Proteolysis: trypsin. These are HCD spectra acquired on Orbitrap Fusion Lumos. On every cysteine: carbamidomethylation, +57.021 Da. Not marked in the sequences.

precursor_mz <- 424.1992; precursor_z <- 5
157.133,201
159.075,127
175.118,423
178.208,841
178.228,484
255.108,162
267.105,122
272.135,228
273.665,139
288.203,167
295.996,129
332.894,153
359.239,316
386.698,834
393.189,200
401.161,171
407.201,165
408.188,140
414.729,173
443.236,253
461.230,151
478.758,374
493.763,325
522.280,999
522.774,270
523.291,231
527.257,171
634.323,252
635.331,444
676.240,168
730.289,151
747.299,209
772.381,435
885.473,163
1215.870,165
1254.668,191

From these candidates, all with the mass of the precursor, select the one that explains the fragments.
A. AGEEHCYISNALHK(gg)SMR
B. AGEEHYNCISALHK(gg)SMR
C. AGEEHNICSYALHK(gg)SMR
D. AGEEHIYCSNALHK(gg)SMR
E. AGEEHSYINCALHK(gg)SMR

Answer: B
Number of matched b and y ions: 8 for A, 10 for B, 8 for C, 8 for D and 8 for E.

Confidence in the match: near certain, 99%
Assigned peaks:
internal SA	159.08
y1	175.12
y5^2+	386.70
y3	393.19
b7^2+	401.16
y6^2+	443.24
y7^2+	478.76
y8^2+	522.28
y4	635.33
y5	772.38
y6	885.47